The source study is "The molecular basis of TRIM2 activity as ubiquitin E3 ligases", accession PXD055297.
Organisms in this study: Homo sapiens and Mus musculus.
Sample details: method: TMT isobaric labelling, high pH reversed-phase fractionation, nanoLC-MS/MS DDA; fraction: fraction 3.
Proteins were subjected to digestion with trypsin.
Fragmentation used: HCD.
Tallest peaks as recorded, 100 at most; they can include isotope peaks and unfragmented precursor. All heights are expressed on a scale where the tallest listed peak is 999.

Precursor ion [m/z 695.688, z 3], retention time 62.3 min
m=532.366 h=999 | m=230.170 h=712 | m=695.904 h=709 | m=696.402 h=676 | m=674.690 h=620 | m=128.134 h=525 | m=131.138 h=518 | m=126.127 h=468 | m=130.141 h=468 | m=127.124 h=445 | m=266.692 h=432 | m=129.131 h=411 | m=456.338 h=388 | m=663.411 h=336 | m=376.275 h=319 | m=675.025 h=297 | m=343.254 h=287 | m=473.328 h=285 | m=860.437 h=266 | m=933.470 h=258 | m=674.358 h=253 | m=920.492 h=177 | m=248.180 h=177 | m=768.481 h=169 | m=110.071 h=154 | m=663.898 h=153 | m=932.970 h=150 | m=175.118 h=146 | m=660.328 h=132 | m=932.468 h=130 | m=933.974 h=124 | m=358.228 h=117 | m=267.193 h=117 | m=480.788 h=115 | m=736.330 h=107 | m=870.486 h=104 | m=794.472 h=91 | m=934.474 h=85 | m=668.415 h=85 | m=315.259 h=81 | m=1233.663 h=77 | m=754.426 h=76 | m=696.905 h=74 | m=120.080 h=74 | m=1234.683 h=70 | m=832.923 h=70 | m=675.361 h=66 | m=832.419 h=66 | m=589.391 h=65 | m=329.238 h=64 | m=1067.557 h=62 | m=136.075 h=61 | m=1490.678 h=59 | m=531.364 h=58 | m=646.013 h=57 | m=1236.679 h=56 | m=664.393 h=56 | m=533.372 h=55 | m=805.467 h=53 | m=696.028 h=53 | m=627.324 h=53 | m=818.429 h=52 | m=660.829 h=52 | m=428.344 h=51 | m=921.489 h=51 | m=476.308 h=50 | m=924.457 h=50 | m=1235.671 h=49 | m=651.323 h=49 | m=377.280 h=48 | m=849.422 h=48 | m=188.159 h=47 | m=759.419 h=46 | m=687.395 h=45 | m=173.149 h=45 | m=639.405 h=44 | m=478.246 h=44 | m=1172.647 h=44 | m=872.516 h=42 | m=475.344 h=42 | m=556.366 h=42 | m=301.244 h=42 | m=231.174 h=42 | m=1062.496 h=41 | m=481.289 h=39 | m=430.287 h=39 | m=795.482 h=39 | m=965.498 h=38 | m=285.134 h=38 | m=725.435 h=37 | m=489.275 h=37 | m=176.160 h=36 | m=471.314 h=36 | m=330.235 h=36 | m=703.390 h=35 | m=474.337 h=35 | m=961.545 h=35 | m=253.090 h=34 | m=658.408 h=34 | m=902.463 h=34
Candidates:
1. [TMT6plex]-QMSC[Carbamidomethyl]LM[Oxidation]EALEDK[TMT6plex]R (confidence 99%)
Explained intensity: 41%; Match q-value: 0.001; Precursor neutral mass: 2084.042 Da; Residues the ladder does not order: S3-C4, M6-E7, A8-D11
Matched peaks:
* 175.118 = y_1+
* 532.366 = y_2+
* 266.692 = y_2++
* 480.788 = y_6++
* 358.228 = b_1+
* 489.275 = b_2+
* 736.330 = b_4+
* 849.422 = b_5+
* 759.419 = y_4-NH3+
* 872.516 = y_5-NH3+
* 1172.647 = y_8-CH4SO+
* 330.235 = a_1+
* 674.358 = prec-CH4SO+++
* 230.170 = intact tag
* 126.127 = reporter
* 127.124 = reporter
* 128.134 = reporter
* 129.131 = reporter
* 130.141 = reporter
* 131.138 = reporter
* 231.174 = intact tag iso1
* 267.193 = y_2++ iso1
* 481.289 = y_6++ iso1
* 533.372 = y_2+ iso1
Probably mixed in: [TMT6plex]-VFITDDFHDM[Oxidation]M[Oxidation]PK[TMT6plex]/3 at m/z 696.02, with y_1+ 376.275, y_2+ 473.328, b_2+ 476.308, b_3+ 589.391, b_5+ 805.467, b_6+ 920.492, b_7+ 1067.557